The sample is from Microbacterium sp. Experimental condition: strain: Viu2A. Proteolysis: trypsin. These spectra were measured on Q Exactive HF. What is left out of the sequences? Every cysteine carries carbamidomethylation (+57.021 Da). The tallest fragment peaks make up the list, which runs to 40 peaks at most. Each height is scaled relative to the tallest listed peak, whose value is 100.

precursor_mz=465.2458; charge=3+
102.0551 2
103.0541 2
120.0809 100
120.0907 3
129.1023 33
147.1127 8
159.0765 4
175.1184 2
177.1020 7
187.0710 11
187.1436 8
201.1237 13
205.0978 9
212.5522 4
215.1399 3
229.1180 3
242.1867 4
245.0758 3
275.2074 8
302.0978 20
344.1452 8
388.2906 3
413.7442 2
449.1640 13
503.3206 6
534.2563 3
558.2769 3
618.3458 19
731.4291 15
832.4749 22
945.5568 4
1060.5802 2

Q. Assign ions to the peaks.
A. y1 +K 147.11, y2 +K 275.21, y3 +L 388.29, y4 +D 503.32, y5 +D 618.35, y6 +L 731.43, y7 +T 832.47, y8 +I 945.56, y9 +D 1060.58, b2 +FG 205.10, b4 +ED 449.16, y1-H2O 129.10, a2 177.10, internal GE-CO 159.08, internal GE 187.07, internal IT-CO 187.14, internal DI-CO 201.12, internal IT 215.14, internal DI 229.12, internal LK 242.19, internal ED 245.08, internal GED 302.10, internal LDD 344.15, Imm-E 102.06, Imm-F 120.08

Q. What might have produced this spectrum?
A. FGEDITLDDLKK
Reliability: almost certain
Competing matches: none close

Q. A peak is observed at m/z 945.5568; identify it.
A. The m/z 945.5568 peak is y8, meaning the last 8 residues (ITLDDLKK), charge 1+.

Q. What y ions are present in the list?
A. y1, y2, y3, y4, y5, y6, y7, y8 and y9.